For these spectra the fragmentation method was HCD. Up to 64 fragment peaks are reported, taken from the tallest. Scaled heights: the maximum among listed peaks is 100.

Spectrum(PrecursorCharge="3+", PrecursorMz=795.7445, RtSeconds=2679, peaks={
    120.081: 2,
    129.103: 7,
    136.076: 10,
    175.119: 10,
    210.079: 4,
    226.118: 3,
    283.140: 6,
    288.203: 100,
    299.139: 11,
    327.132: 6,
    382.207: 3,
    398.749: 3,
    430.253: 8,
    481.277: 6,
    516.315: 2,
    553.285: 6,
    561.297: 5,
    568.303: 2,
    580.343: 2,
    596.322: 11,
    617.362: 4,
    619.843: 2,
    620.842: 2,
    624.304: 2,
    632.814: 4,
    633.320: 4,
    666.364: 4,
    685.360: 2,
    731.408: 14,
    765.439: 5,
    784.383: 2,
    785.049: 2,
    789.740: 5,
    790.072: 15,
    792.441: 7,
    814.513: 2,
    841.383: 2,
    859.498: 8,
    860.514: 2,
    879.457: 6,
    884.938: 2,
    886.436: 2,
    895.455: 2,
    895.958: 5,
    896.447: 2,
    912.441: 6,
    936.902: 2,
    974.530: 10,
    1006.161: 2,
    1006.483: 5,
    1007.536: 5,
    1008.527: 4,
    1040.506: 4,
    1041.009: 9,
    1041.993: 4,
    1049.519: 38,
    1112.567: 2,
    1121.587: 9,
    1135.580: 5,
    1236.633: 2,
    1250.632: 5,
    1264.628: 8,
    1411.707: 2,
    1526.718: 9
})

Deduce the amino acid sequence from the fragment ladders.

Precursor record: m/z 795.7445 | charge 3+ | neutral mass 2384.212 Da.

y series | from C-terminus | start H2O + H+ (19.018):
y1 175.119: +156.101 = R
y2 288.203: +113.084 = L/I
y4 516.315: +228.112 = tentatively D + L/I, or E + V, or M + P, order unknown
y5 617.362: +101.047 = T
y6 731.408: +114.046 = N
y7 859.498: +128.090 = K
y8 974.530: +115.032 = D
y9 1121.587: +147.057 = F
y10 1250.632: +129.045 = E
From the last y ion to the intact peptide (MH+): 1134.59 = a gap (residues unknown)

b ladder from the N-terminus, baseline proton = 1.007:
b2 327.132: +326.125 = a mass that would fit Y + Y
b4 596.322: +269.190 = tentatively L/I + R, order unknown
b6 792.441: +196.119 = tentatively P + V, order unknown
b7 879.457: +87.016 = S
b9 1135.580: +256.123 = a mass that would fit Q + Q
b10 1264.628: +129.048 = E
b11 1411.707: +147.079 = F
b12 1526.718: +115.011 = D

The steps fix [326.125 Da][269.190 Da][196.119 Da]S[256.123 Da]EFDKNT[228.112 Da]LR, where a mass stands for residues that they leave open. Leu and Ile weigh the same, so both are written L.

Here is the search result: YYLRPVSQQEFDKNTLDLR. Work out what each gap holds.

326.125: YY, 326.127 by calculation
269.190: LR, 269.185 by calculation
196.119: PV, 196.121 by calculation
256.123: QQ, 256.117 by calculation
228.112: LD, 228.111 by calculation
Its calculated mass is 2384.212 Da, and the precursor gives 2384.212.

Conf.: 0.99
Annotation:
ion	m/z
y2	288.203
b17(2+)	1049.519
precursor-NH3(3+)	790.072
y6	731.408
b4	596.322
a2	299.139
y8	974.530
imm Y	136.076
y1	175.119
y9	1121.587
b12	1526.718
b17-NH3(2+)	1041.009
y7(2+)	430.253
y7	859.498
b10	1264.628
b6	792.441
b2	327.132
b7	879.457
b9	1135.580
precursor-H2O(3+)	789.740
b8	1007.536
y9(2+)	561.297
y10	1250.632
b10(2+) isotope	633.320
y5	617.362
b17-H2O(2+)	1040.506
b10(2+)	632.814
b9(2+)	568.303
b10-NH3(2+)	624.304
b11	1411.707
y15-H2O(2+)	886.436
b14(2+)	884.938
y4	516.315
imm F	120.081
y15(2+)	895.455
a10	1236.633